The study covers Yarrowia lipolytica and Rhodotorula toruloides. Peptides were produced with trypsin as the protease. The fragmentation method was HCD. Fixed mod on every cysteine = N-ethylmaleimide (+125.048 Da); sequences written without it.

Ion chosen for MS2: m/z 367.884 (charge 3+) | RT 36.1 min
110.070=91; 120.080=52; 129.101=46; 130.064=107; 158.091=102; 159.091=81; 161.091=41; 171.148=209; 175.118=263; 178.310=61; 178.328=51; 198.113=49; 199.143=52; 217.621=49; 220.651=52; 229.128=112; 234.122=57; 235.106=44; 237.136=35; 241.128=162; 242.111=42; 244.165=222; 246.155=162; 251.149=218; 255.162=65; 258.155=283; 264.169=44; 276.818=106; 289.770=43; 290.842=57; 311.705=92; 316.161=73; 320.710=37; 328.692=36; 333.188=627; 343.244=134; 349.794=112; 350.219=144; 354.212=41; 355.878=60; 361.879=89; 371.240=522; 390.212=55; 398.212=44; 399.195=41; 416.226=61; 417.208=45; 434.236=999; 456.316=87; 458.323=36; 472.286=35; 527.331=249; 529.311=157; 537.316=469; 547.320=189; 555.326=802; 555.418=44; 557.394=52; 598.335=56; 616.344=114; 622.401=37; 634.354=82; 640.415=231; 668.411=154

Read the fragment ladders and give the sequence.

Precursor m/z = 367.884, charge = 3+, neutral mass = 1100.630 Da.

For the y series, read from the C-terminus and start from water plus a proton (19.018):
y1 175.118: +156.100 = R
y2 246.155: +71.037 = A
y3 333.188: +87.033 = S
y4 434.236: +101.048 = T
y5 547.320: +113.084 = L/I
y6 634.354: +87.034 = S
Subtract the last y ion from the whole peptide (MH+): 467.28 = a stretch of undetermined residues

In the b series, reading runs from the N-terminus and begins at a proton (1.007):
b2 258.155: +257.148 = possibly E + K, or R + T (order not shown)
b3 371.240: +113.085 = L/I
b5 555.326: +184.086 = possibly P + S (order not shown)
b6 668.411: +113.085 = L/I

Across the two ladders, b 371.240 to the complement of y 634.354: 97.05 = P

Partial sequence: [gap 257.148]LPSLTSAR. Any L could be I.

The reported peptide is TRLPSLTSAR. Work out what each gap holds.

257.148 = TR (calculated 257.149)
Its calculated mass is 1100.630 Da, and the precursor gives 1100.630.

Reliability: confident
Identified fragments:
- y1-NH3, 158.091
- y1, 175.118
- y4++, 217.621
- y2-NH3, 229.128
- b2-NH3, 241.128
- y2, 246.155
- b2, 258.155
- y3-NH3, 316.161
- y3, 333.188
- a3, 343.244
- b3-NH3, 354.212
- p-H2O+++, 361.879
- b3, 371.240
- y4-H2O, 416.226
- y4-NH3, 417.208
- y4, 434.236
- a5, 527.331
- y5-H2O, 529.311
- b5-H2O, 537.316
- y5, 547.320
- b5, 555.326
- y6-H2O, 616.344
- y6, 634.354
- a6, 640.415
- b6, 668.411